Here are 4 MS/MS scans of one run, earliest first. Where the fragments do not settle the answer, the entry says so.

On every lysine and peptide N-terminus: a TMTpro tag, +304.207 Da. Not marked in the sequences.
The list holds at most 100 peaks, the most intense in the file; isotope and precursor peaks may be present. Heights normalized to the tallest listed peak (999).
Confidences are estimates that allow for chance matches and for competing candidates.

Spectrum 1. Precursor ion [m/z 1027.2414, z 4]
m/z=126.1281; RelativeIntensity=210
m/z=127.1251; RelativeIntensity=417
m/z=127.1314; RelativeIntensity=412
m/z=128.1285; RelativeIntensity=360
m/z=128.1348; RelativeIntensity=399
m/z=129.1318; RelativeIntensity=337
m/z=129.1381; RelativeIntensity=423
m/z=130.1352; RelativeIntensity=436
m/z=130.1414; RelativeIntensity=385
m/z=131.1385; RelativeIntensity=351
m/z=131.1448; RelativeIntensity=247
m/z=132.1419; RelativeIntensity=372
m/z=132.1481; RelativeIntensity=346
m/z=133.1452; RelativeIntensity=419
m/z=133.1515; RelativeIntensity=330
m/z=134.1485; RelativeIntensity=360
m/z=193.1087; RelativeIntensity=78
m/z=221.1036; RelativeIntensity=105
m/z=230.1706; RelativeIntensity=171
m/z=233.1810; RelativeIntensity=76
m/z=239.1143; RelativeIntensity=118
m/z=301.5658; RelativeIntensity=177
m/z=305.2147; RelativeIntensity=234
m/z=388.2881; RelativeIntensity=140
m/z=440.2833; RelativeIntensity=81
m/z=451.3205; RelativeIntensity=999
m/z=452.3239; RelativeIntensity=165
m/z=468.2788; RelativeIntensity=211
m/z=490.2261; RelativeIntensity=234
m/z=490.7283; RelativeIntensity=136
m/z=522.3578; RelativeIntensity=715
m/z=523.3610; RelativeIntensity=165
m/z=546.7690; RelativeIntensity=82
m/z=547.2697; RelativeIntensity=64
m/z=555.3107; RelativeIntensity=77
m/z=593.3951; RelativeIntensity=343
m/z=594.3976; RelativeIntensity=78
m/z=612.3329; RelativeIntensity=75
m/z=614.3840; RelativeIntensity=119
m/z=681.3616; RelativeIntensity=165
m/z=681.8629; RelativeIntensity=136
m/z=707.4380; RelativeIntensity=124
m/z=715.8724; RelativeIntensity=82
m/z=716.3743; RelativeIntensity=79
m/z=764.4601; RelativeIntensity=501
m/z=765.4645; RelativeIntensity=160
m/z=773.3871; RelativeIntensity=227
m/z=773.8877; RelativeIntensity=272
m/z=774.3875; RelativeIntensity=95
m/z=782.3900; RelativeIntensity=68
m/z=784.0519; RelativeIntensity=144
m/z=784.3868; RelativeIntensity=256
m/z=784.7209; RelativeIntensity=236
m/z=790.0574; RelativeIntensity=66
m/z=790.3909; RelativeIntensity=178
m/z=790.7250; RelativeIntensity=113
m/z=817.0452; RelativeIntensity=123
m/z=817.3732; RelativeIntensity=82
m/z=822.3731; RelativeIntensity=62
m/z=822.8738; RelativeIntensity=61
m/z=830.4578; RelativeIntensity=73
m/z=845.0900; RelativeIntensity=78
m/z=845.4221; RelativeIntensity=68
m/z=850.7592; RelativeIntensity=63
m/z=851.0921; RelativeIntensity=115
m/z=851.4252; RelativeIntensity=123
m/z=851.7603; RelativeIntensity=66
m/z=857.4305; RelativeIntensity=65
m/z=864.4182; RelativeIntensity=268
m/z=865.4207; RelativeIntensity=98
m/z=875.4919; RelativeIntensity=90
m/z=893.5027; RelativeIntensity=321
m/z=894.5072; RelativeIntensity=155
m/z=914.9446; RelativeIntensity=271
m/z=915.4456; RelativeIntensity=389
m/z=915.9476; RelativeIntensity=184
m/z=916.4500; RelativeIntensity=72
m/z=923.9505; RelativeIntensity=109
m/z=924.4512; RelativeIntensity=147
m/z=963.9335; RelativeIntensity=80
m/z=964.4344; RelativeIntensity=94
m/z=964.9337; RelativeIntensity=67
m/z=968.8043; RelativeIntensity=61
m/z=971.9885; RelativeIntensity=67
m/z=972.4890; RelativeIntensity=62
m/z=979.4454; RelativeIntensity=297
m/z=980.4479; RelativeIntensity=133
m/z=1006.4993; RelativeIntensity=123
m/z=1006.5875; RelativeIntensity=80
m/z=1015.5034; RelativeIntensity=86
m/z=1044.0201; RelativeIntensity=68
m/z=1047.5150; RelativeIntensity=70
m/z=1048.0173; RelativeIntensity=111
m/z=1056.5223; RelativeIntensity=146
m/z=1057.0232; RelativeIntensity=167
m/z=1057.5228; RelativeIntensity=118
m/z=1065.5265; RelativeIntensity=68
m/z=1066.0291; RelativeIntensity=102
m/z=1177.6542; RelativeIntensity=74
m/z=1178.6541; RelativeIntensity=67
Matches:
1. YSGHDDLIRS(+79.97)DVSDIS(+79.97)THTVTYGNIEGNAAK as its M+2 isotope (confidence 35%)
2. YSGHDDLIRS(+79.97)DVS(+79.97)DISTHTVTYGNIEGNAAK as its M+2 isotope (confidence 25%)
3. YSGHDDLIRS(+79.97)DVSDIST(+79.97)HTVTYGNIEGNAAK as its M+2 isotope (confidence 20%)
4. YSGHDDLIRS(+79.97)DVSDISTHT(+79.97)VTYGNIEGNAAK as its M+2 isotope (confidence 15%)
Peak labels under the best match: 451.3205 -> y1; 522.3578 -> y2; 593.3951 -> y3; 707.4380 -> y4; 764.4601 -> y5; 893.5027 -> y6; 1006.5875 -> y7; 1177.6542 -> y9; 468.2788 -> b1; 555.3107 -> b2; 612.3329 -> b3; 864.4182 -> b5; 979.4454 -> b6; 490.2261 -> b6^2; 546.7690 -> b7^2; 681.3616 -> b9^2; 822.3731 -> b11^2; 875.4919 -> y6-H2O; 715.8724 -> b10-H3PO4^2; 773.3871 -> b11-H3PO4^2; 923.9505 -> b14-H3PO4^2; 963.9335 -> b14-H2O^2; 440.2833 -> a1; 221.1036 -> TH-H2O internal; 239.1143 -> TH internal; 305.2147 -> tag ion; 126.1281 -> tag reporter; 127.1251 -> tag reporter; 127.1314 -> tag reporter; 128.1285 -> tag reporter; 128.1348 -> tag reporter; 129.1318 -> tag reporter; 129.1381 -> tag reporter; 130.1352 -> tag reporter; 130.1414 -> tag reporter; 131.1385 -> tag reporter; 131.1448 -> tag reporter; 132.1419 -> tag reporter; 132.1481 -> tag reporter; 133.1452 -> tag reporter; 133.1515 -> tag reporter; 134.1485 -> tag reporter; 452.3239 -> y1 iso1; 490.7283 -> b6^2 iso1; 523.3610 -> y2 iso1; 547.2697 -> b7^2 iso1; 594.3976 -> y3 iso1; 681.8629 -> b9^2 iso1; 716.3743 -> b10-H3PO4^2 iso1; 765.4645 -> y5 iso1; 773.8877 -> b11-H3PO4^2 iso1; 774.3875 -> b11-H3PO4^2 iso2; 822.8738 -> b11^2 iso1; 865.4207 -> b5 iso1; 894.5072 -> y6 iso1; 924.4512 -> b14-H3PO4^2 iso1; 964.4344 -> b14-H2O^2 iso1; 964.9337 -> b14-H2O^2 iso2; 980.4479 -> b6 iso1; 1178.6541 -> y9 iso1

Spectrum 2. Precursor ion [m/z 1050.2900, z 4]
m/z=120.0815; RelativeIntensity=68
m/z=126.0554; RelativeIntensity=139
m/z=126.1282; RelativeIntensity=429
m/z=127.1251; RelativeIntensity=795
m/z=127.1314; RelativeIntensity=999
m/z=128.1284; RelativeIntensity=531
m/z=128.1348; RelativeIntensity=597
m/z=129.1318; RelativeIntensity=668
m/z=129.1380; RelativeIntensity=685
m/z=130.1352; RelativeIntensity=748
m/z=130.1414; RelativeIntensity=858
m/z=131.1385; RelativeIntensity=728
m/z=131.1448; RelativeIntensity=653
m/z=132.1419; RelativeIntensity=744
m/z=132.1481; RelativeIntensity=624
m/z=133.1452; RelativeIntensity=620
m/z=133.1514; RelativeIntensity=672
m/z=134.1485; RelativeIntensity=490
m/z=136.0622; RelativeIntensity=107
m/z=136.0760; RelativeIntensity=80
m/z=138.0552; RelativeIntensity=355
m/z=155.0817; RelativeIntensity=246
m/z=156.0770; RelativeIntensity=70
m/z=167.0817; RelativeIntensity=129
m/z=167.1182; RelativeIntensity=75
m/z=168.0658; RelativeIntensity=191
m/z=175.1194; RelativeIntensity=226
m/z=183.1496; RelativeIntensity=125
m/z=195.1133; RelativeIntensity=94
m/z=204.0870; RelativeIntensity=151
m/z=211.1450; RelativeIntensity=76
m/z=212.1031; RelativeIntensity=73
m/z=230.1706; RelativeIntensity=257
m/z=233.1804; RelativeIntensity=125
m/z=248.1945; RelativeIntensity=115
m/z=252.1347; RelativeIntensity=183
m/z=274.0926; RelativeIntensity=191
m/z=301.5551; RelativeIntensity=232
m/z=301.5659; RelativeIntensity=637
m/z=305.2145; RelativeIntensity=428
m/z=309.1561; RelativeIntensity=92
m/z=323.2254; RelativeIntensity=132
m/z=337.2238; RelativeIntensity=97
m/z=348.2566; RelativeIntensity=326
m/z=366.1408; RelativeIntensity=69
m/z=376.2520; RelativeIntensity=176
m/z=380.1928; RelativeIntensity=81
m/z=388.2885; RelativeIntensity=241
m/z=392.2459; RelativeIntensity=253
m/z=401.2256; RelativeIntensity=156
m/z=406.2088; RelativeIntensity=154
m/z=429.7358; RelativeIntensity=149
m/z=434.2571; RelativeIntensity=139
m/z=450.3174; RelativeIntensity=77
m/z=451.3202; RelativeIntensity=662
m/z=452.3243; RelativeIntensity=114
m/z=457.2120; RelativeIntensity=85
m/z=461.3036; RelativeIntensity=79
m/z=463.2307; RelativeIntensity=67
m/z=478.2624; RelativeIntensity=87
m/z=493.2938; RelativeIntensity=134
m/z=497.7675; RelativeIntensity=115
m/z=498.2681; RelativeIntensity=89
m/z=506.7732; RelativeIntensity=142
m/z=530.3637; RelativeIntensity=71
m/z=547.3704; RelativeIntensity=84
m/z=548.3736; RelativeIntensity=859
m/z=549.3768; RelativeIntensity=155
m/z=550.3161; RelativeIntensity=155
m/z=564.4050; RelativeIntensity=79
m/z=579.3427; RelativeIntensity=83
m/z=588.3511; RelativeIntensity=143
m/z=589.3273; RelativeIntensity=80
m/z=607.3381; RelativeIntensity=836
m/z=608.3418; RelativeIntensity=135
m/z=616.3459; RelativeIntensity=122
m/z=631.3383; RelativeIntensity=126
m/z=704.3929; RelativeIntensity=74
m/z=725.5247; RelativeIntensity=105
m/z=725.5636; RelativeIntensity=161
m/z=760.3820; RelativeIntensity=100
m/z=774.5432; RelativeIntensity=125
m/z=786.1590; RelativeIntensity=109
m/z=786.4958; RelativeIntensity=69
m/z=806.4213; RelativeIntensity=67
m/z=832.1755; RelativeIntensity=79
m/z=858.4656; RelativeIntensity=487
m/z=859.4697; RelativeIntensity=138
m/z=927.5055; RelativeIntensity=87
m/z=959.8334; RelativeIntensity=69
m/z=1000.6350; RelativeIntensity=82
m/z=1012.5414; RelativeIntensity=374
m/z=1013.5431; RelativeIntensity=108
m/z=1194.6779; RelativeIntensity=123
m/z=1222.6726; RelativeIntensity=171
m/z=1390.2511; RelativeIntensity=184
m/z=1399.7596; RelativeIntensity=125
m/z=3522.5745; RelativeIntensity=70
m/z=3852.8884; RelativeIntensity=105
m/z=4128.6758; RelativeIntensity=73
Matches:
1. STGGPPGPGPLPGPQGLSSSSGS(+79.97)RELLGAELRTS(+79.97)PK as its M+1 isotope (confidence 20%)
2. STGGPPGPGPLPGPQGLSSSSGSRELLGAELRT(+79.97)S(+79.97)PK as its M+1 isotope (confidence 10%)
3. STGGPPGPGPLPGPQGLS(+79.97)SSSGSRELLGAELRTS(+79.97)PK as its M+1 isotope (confidence 10%)
4. STGGPPGPGPLPGPQGLSSSS(+79.97)GSRELLGAELRTS(+79.97)PK as its M+1 isotope (confidence 10%)
Peak labels under the best match: 451.3202 -> y1; 548.3736 -> y2; 927.5055 -> y13^2; 392.2459 -> b1; 493.2938 -> b2; 550.3161 -> b3; 607.3381 -> b4; 704.3929 -> b5; 858.4656 -> b7; 1012.5414 -> b9; 1222.6726 -> b11; 530.3637 -> y2-H2O; 589.3273 -> b4-H2O; 579.3427 -> a4; 1194.6779 -> a11; 212.1031 -> GGP internal; 252.1347 -> GPP internal; 309.1561 -> GGPP internal; 380.1928 -> PGPQ internal; 406.2088 -> PPGPG internal; 305.2145 -> tag ion; 126.1282 -> tag reporter; 127.1251 -> tag reporter; 127.1314 -> tag reporter; 128.1284 -> tag reporter; 128.1348 -> tag reporter; 129.1318 -> tag reporter; 129.1380 -> tag reporter; 130.1352 -> tag reporter; 130.1414 -> tag reporter; 131.1385 -> tag reporter; 131.1448 -> tag reporter; 132.1419 -> tag reporter; 132.1481 -> tag reporter; 133.1452 -> tag reporter; 133.1514 -> tag reporter; 134.1485 -> tag reporter; 452.3243 -> y1 iso1; 549.3768 -> y2 iso1; 608.3418 -> b4 iso1; 859.4697 -> b7 iso1; 1013.5431 -> b9 iso1

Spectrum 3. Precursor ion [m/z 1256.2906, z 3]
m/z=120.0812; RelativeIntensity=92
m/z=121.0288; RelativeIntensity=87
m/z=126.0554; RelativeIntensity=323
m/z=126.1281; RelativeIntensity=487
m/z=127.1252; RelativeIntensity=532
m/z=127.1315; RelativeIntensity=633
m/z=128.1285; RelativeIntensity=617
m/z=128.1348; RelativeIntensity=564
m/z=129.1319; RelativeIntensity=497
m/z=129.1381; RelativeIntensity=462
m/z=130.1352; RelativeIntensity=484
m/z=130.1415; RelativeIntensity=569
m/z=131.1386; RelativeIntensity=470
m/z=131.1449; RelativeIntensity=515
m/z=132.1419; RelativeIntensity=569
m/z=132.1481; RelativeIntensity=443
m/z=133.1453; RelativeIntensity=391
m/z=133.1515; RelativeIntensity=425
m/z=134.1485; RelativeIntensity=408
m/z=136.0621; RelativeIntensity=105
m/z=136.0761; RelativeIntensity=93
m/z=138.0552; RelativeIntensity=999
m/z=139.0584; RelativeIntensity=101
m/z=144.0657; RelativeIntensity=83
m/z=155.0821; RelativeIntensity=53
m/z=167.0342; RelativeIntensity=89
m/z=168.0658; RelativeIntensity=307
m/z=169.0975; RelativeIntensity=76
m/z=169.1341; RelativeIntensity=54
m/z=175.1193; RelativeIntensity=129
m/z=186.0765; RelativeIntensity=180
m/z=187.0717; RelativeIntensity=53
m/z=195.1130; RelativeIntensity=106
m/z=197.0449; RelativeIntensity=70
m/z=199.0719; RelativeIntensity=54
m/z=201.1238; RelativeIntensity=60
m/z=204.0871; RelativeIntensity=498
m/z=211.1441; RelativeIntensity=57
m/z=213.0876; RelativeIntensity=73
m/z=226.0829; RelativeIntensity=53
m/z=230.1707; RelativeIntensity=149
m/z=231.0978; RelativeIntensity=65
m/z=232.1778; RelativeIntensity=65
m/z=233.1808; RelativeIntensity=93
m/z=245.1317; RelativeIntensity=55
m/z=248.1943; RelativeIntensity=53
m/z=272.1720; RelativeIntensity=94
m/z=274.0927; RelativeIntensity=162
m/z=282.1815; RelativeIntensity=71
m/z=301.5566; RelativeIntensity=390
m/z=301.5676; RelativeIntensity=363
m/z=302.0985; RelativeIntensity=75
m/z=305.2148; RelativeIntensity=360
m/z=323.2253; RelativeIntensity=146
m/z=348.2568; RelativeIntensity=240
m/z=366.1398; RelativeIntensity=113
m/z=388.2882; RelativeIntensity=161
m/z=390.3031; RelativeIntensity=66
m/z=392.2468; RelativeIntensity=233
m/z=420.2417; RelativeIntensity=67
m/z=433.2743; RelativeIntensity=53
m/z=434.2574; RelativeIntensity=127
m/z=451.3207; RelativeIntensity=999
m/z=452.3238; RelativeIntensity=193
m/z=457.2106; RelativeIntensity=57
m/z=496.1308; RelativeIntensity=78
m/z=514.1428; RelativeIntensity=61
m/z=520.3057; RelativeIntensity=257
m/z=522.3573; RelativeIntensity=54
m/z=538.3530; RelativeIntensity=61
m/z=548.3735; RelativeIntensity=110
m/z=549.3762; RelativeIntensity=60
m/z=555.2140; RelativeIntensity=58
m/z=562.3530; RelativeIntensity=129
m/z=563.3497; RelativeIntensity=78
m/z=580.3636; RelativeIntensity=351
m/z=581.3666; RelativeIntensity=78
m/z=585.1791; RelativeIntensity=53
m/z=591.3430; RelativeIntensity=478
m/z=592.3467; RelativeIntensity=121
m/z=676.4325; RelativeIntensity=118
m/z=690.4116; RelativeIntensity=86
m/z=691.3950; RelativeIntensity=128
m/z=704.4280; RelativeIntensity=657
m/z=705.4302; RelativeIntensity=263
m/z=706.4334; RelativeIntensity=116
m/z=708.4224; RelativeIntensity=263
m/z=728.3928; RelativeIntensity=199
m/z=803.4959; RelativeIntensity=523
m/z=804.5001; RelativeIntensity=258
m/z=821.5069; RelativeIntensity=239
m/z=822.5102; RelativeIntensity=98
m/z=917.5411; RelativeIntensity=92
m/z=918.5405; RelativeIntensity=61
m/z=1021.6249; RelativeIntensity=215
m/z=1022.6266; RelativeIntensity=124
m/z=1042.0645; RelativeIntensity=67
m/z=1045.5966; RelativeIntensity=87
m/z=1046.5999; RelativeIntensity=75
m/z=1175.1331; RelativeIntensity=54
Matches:
1. SQAIVNQNS(+79.97)ETELMLEGDDDAVSLLQEK as its M+2 isotope (confidence 65%)
2. SQAIVNQNSET(+79.97)ELMLEGDDDAVSLLQEK as its M+2 isotope (confidence 20%)
Peak labels under the best match: 451.3207 -> y1; 580.3636 -> y2; 708.4224 -> y3; 821.5069 -> y4; 1021.6249 -> y6; 392.2468 -> b1; 520.3057 -> b2; 591.3430 -> b3; 704.4280 -> b4; 803.4959 -> b5; 917.5411 -> b6; 1045.5966 -> b7; 562.3530 -> y2-H2O; 690.4116 -> y3-H2O; 691.3950 -> y3-NH3; 676.4325 -> a4; 302.0985 -> EGD internal; 305.2148 -> tag ion; 126.1281 -> tag reporter; 127.1252 -> tag reporter; 127.1315 -> tag reporter; 128.1285 -> tag reporter; 128.1348 -> tag reporter; 129.1319 -> tag reporter; 129.1381 -> tag reporter; 130.1352 -> tag reporter; 130.1415 -> tag reporter; 131.1386 -> tag reporter; 131.1449 -> tag reporter; 132.1419 -> tag reporter; 132.1481 -> tag reporter; 133.1453 -> tag reporter; 133.1515 -> tag reporter; 134.1485 -> tag reporter; 452.3238 -> y1 iso1; 581.3666 -> y2 iso1; 592.3467 -> b3 iso1; 705.4302 -> b4 iso1; 706.4334 -> b4 iso2; 804.5001 -> b5 iso1; 822.5102 -> y4 iso1; 918.5405 -> b6 iso1; 1022.6266 -> y6 iso1; 1046.5999 -> b7 iso1

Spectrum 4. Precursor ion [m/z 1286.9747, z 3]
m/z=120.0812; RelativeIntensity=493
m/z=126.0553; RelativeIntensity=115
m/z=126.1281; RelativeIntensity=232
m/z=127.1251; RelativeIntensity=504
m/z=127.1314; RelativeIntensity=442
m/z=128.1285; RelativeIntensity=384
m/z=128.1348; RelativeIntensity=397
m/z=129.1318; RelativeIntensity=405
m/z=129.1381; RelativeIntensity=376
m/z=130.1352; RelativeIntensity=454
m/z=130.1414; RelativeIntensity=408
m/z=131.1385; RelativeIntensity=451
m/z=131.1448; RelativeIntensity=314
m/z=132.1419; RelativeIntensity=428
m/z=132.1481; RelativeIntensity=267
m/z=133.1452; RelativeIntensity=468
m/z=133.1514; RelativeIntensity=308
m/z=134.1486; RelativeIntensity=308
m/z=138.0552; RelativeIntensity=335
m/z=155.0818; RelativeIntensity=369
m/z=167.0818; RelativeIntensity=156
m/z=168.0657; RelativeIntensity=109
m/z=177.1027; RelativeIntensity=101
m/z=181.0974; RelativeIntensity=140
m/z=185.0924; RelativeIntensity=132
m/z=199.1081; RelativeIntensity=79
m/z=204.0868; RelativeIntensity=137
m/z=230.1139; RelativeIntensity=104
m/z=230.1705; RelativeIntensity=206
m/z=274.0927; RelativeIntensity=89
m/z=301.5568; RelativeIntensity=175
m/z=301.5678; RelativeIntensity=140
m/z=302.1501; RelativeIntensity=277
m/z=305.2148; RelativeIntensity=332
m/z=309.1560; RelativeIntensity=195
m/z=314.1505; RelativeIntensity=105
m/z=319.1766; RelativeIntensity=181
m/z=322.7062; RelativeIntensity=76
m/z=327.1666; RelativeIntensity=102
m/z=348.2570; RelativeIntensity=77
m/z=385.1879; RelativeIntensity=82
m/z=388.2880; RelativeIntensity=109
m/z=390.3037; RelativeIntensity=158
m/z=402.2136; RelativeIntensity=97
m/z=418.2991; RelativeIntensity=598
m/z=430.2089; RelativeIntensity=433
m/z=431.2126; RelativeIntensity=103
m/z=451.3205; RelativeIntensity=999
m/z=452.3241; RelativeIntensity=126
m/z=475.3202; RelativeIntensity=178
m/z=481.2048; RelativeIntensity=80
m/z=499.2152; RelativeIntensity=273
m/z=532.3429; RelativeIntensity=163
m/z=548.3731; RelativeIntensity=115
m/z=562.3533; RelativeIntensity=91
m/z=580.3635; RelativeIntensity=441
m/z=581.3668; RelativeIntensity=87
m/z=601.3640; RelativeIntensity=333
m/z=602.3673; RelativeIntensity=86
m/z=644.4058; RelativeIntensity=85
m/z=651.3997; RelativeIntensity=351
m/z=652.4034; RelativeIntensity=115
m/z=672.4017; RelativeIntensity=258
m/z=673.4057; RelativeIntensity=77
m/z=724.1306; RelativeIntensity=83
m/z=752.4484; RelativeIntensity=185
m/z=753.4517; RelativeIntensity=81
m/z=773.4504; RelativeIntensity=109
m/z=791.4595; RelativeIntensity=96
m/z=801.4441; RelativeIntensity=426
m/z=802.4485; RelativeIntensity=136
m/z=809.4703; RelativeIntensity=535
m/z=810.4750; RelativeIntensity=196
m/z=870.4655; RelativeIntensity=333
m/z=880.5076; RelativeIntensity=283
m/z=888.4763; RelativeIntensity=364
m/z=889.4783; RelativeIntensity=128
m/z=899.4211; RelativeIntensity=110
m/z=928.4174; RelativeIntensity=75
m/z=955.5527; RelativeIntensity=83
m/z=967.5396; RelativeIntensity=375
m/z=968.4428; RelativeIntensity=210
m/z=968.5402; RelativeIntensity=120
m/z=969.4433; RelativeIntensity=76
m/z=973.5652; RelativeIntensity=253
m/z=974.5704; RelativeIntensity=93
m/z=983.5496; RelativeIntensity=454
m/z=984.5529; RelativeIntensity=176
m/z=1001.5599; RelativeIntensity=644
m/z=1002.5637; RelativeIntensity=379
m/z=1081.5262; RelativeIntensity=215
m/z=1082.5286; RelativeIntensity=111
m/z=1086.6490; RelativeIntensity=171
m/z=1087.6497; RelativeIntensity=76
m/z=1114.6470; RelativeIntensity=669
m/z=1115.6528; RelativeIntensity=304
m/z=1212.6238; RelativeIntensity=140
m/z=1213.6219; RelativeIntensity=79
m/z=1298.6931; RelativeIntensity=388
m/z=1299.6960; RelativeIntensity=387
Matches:
1. LGGS(+79.97)AESLIPGFQPTQGDAFTTPSFSAGTAEK as its M+1 isotope (confidence 99%)
Peak labels: 451.3205 -> y1; 580.3635 -> y2; 651.3997 -> y3; 752.4484 -> y4; 809.4703 -> y5; 880.5076 -> y6; 967.5396 -> y7; 1298.6931 -> y10; 418.2991 -> b1; 475.3202 -> b2; 532.3429 -> b3; 899.4211 -> b6; 1212.6238 -> b9; 562.3533 -> y2-H2O; 791.4595 -> y5-H2O; 601.3640 -> b4-H3PO4; 672.4017 -> b5-H3PO4; 801.4441 -> b6-H3PO4; 888.4763 -> b7-H3PO4; 968.4428 -> b7-H2O; 1001.5599 -> b8-H3PO4; 1081.5262 -> b8-H2O; 1114.6470 -> b9-H3PO4; 390.3037 -> a1; 155.0818 -> PG internal; 167.0818 -> PS-H2O internal; 181.0974 -> PT-H2O internal; 185.0924 -> PS internal; 199.1081 -> PT internal; 230.1139 -> TQ internal; 302.1501 -> PGF internal; 309.1560 -> QPT-H2O internal; 327.1666 -> QPT internal; 430.2089 -> PGFQ internal; 499.2152 -> PTQGD internal; 120.0812 -> immonium F; 305.2148 -> tag ion; 126.1281 -> tag reporter; 127.1251 -> tag reporter; 127.1314 -> tag reporter; 128.1285 -> tag reporter; 128.1348 -> tag reporter; 129.1318 -> tag reporter; 129.1381 -> tag reporter; 130.1352 -> tag reporter; 130.1414 -> tag reporter; 131.1385 -> tag reporter; 131.1448 -> tag reporter; 132.1419 -> tag reporter; 132.1481 -> tag reporter; 133.1452 -> tag reporter; 133.1514 -> tag reporter; 134.1486 -> tag reporter; 431.2126 -> PGFQ internal iso1; 452.3241 -> y1 iso1; 581.3668 -> y2 iso1; 602.3673 -> b4-H3PO4 iso1; 652.4034 -> y3 iso1; 673.4057 -> b5-H3PO4 iso1; 753.4517 -> y4 iso1; 802.4485 -> b6-H3PO4 iso1; 810.4750 -> y5 iso1; 889.4783 -> b7-H3PO4 iso1; 968.5402 -> y7 iso1; 969.4433 -> b7-H2O iso1; 1002.5637 -> b8-H3PO4 iso1; 1082.5286 -> b8-H2O iso1; 1115.6528 -> b9-H3PO4 iso1; 1213.6219 -> b9 iso1; 1299.6960 -> y10 iso1

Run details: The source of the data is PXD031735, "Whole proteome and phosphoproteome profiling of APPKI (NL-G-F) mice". Sample source (organism): Mus musculus. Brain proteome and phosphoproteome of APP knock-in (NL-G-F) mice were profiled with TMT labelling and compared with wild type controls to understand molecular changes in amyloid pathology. Conditions of this sample: material: brain. The peptides come from proteins digested with trypsin. Spectra were acquired by HCD fragmentation; the instrument was Q Exactive HF.